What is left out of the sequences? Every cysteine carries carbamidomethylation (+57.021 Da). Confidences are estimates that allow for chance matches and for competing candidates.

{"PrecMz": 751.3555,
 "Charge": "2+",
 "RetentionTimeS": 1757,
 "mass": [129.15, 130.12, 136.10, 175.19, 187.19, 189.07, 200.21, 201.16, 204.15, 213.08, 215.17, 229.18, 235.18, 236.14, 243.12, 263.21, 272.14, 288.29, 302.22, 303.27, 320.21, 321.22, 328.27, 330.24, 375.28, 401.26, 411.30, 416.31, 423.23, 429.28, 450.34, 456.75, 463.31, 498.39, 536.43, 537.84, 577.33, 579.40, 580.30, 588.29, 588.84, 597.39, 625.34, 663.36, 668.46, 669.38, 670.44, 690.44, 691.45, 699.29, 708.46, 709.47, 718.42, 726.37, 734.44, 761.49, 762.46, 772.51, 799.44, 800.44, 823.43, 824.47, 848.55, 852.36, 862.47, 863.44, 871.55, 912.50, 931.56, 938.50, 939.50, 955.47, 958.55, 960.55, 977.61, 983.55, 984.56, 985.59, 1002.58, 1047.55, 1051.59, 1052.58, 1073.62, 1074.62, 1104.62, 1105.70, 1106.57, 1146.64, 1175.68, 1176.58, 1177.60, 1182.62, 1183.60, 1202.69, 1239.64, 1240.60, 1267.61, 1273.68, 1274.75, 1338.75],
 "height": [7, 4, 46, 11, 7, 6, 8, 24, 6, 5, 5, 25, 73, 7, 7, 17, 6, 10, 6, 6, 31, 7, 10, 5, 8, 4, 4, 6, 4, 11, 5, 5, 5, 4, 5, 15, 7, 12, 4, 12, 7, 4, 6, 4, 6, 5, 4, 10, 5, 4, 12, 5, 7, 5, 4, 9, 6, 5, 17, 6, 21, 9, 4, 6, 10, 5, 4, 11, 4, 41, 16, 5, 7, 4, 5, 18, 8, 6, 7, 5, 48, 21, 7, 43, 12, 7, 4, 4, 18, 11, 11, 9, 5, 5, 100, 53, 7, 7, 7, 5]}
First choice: YVGMLDDEYQIR - confident, 99%
Explained intensity: 46%
Cleavages seen: 11 of 11
From protein: Carbamoyl phosphate synthase arginine-specific large chain (Nmar_1085, A9A4K3)
Protein's organism: Nitrosopumilus maritimus
Stretches of unproven order: none
Peak assignments:
y10+ 1239.64
a2+ 235.18
y10+ iso1 1240.60
y8+ 1051.59
y7+ 938.50
b3+ 320.21
y8+ iso1 1052.58
y6+ 823.43
b2+ 263.21
y7+ iso1 939.50
y5+ 708.46
y4+ 579.40
y1+ 175.19
y2+ 288.29
y5-H2O+ 690.44
y9+ 1182.62
y6+ iso1 824.47
y3+ 416.31
b3-H2O+ 302.22
y9+ iso1 1183.60
y5+ iso1 709.47
a5+ 536.43
y11+ 1338.75
a4+ 423.23
y4+ iso1 580.30

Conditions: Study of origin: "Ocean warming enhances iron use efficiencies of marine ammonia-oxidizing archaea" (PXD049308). Sample origin: Nitrosopumilus maritimus SCM1. Conditions of this sample: strain: SCM1; material: whole cells; medium: trace metal clean medium with 1 mM ammonia. The digesting enzyme was trypsin. Spectrometer: Orbitrap Fusion. Fragment masses are of low resolution, good to about 0.5 m/z.